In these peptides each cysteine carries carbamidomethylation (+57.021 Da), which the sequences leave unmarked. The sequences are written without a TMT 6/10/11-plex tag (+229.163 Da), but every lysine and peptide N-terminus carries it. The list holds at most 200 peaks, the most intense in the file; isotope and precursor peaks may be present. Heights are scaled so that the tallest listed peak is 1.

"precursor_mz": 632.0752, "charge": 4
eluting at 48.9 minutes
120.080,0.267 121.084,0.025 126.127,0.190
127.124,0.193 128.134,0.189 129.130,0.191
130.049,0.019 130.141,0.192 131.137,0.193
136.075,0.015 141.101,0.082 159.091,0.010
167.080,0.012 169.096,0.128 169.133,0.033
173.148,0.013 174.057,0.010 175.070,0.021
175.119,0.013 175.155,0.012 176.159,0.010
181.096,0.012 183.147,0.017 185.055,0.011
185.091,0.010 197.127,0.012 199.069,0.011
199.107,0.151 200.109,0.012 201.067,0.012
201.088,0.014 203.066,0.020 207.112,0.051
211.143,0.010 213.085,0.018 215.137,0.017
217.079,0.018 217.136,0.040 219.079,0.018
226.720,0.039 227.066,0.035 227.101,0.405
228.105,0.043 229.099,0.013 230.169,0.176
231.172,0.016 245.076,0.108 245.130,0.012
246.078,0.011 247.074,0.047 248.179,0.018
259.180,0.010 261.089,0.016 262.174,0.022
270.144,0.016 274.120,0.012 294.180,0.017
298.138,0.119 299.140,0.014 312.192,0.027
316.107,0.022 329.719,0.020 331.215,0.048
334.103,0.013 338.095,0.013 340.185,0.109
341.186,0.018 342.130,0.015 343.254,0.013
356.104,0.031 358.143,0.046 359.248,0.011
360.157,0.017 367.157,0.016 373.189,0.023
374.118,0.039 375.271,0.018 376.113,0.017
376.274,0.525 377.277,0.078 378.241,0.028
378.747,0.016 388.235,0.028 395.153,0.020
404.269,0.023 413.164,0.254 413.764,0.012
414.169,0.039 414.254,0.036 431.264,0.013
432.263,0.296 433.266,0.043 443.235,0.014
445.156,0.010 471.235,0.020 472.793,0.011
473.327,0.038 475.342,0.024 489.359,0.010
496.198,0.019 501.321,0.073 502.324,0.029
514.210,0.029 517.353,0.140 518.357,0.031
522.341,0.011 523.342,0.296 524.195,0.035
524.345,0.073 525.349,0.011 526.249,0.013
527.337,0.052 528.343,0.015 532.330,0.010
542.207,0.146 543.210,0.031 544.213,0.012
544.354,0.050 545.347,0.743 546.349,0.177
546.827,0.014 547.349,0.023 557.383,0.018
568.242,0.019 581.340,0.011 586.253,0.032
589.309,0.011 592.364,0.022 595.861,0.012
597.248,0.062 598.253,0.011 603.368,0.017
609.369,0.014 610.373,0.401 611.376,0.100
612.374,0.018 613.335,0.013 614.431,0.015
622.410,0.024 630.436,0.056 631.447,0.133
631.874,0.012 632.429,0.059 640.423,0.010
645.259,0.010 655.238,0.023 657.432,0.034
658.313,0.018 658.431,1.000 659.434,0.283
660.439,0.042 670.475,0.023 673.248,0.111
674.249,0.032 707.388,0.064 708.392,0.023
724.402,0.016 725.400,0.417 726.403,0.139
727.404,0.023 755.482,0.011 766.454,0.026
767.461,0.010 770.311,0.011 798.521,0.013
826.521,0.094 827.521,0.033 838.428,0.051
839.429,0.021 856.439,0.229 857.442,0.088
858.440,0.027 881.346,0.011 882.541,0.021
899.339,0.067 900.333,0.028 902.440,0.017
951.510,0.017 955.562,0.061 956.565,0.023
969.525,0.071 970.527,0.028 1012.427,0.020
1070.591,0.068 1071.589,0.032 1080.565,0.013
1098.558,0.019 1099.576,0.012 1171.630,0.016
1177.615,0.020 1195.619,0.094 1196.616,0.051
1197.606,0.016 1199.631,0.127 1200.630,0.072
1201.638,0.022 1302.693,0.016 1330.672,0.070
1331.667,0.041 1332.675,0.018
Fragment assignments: 376.274 [y1] | 523.342 [y2] | 262.174 [y2(2+)] | 610.373 [y3] | 725.400 [y4] | 856.439 [y5] | 969.525 [y6] | 1098.558 [y7] | 1195.619 [y8] | 331.215 [b1] | 432.263 [b2] | 545.347 [b3] | 658.431 [b4] | 755.482 [b5] | 826.521 [b6] | 955.562 [b7] | 1070.591 [b8] | 1199.631 [b9] | 1330.672 [b10] | 359.248 [y1-NH3] | 592.364 [y3-H2O] | 707.388 [y4-H2O] | 838.428 [y5-H2O] | 951.510 [y6-H2O] | 1177.615 [y8-H2O] | 589.309 [y8-H2O(2+)] | 414.254 [b2-H2O] | 527.337 [b3-H2O] | 640.423 [b4-H2O] | 404.269 [a2] | 517.353 [a3] | 630.436 [a4] | 798.521 [a6] | 1171.630 [a9] | 1302.693 [a10] | 141.101 [internal-PA-CO] | 169.096 [internal-PA] | 175.070 [internal-DS-CO] | 183.147 [internal-LP-CO] | 185.055 [internal-DS-H2O] | 197.127 [internal-TI-H2O] | 199.107 [internal-PE-CO] | 201.088 [internal-AE] | 203.066 [internal-DS] | 211.143 [internal-LP] | 215.137 [internal-TI] | 217.079 [internal-ED-CO] | 217.136 [internal-IM-CO] | 219.079 [internal-MD-CO] | 227.066 [internal-ED-H2O] | 227.101 [internal-PE] | 229.099 [internal-MP] | 245.076 [internal-ED] | 245.130 [internal-IM] | 247.074 [internal-MD] | 261.089 [internal-EM] | 298.138 [internal-PAE] | 316.107 [internal-AED] | 334.103 [internal-MDS] | 340.185 [internal-PEI] | 356.104 [internal-EDE-H2O] | 358.143 [internal-EMP] | 360.157 [internal-IMD] | 374.118 [internal-EDE] | 376.113 [internal-DEM] | 413.164 [internal-PAED] | 445.156 [internal-AEDE] | 542.207 [internal-PAEDE] | 586.253 [internal-PEIMD] | 673.248 [internal-PAEDEM] | 120.080 [imm F] | 230.169 [whole tag] | 126.127 [reporter ion] | 127.124 [reporter ion] | 128.134 [reporter ion] | 129.130 [reporter ion] | 130.141 [reporter ion] | 131.137 [reporter ion] | 121.084 [imm F iso1] | 200.109 [internal-PE-CO iso1] | 228.105 [internal-PE iso1] | 231.172 [whole tag iso1] | 246.078 [internal-ED iso1] | 299.140 [internal-PAE iso1] | 341.186 [internal-PEI iso1] | 377.277 [y1 iso1] | 414.169 [internal-PAED iso1] | 433.266 [b2 iso1] | 518.357 [a3 iso1] | 524.345 [y2 iso1] | 525.349 [y2 iso2] | 528.343 [b3-H2O iso1] | 543.210 [internal-PAEDE iso1] | 544.213 [internal-PAEDE iso2] | 546.349 [b3 iso1] | 547.349 [b3 iso2] | 611.376 [y3 iso1] | 612.374 [y3 iso2] | 659.434 [b4 iso1] | 660.439 [b4 iso2] | 674.249 [internal-PAEDEM iso1] | 708.392 [y4-H2O iso1] | 726.403 [y4 iso1] | 727.404 [y4 iso2] | 827.521 [b6 iso1] | 839.429 [y5-H2O iso1] | 857.442 [y5 iso1] | 858.440 [y5 iso2] | 956.565 [b7 iso1] | 970.527 [y6 iso1] | 1071.589 [b8 iso1] | 1099.576 [y7 iso1] | 1196.616 [y8 iso1] | 1197.606 [y8 iso2] | 1200.630 [b9 iso1] | 1201.638 [b9 iso2] | 1331.667 [b10 iso1] | 1332.675 [b10 iso2]
Assignment: TTILPAEDEMPEIMDSFK
Conf.: 99%
PTMs: only the fixed ones; Chemical formula: C106[13C]8H183N21[15N]2O36S2; Monoisotopic mass: 2524.2847 Da; Matched intensity: 86%; Cleavages seen: 17 of 17; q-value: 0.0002; From protein: Glutamate--glyoxylate aminotransferase 1 (GGAT1, Q9LR30); Residues: 445-462; Organism: Arabidopsis thaliana

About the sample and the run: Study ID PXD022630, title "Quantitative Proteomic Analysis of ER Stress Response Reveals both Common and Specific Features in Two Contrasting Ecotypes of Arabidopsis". Origin (species): Arabidopsis thaliana. Sample conditions: material: whole seedlings. Enzyme used for proteolysis: trypsin. Spectra were recorded on Q Exactive using HCD fragmentation.